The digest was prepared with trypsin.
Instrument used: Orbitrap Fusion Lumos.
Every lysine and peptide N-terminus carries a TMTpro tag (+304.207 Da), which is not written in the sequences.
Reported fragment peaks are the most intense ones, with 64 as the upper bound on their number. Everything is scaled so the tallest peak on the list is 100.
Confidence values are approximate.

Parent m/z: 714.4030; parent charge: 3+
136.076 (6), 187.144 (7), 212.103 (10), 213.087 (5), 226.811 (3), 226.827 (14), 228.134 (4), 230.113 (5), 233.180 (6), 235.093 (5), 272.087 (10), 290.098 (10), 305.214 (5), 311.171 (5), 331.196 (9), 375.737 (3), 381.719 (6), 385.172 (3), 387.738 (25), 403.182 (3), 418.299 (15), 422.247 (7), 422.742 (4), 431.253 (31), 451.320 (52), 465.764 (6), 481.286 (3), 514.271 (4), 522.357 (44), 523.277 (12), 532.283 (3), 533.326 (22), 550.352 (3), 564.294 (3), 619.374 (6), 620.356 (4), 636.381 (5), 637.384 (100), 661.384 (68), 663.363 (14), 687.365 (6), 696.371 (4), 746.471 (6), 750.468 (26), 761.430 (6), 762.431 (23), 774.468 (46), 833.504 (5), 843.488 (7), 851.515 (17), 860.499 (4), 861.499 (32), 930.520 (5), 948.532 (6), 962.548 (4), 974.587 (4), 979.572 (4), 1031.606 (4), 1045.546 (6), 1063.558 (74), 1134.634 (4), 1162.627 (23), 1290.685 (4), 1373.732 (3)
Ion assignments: y1 +K = 451.320 | y2 +A = 522.357 | y3 +N[Deamidated] = 637.384 | y4 +L = 750.468 | y4^2+ = 375.737 | y5 +T = 851.515 | y6 +Q = 979.572 | b1 +I = 418.299 | b2 +D = 533.326 | b3 +Q = 661.384 | b4 +L = 774.468 | b5 +S = 861.499 | b6 +S = 948.532 | b7 +D = 1063.558 | b8 +V = 1162.627 | b9 +Q = 1290.685 | y3-H2O = 619.374 | y3-NH3 = 620.356 | y5-H2O = 833.504 | y6-NH3 = 962.548 | y6-H2O^2+ = 481.286 | b5-H2O = 843.488 | b6-H2O = 930.520 | b7-H2O = 1045.546 | b10-H2O = 1373.732 | a4 = 746.471 | a8 = 1134.634 | QT-H2O internal = 212.103 | VQ internal = 228.134 | QT internal = 230.113 | SSD-H2O internal = 272.087 | SSD internal = 290.098 | LSSD internal = 403.182 | cleaved tag = 305.214
Peptide: IDQLSSDVQTLN[Deamidated]AK
Probability: 99%
Alternatives: nothing close
PTMs: deamidation on N12
Monoisotopic mass: 2140.1873 Da
Precursor error: -0.0 ppm
Explained intensity: 73%
Cleavages seen: 13 of 13
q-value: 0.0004
Residues whose order the peaks leave open: none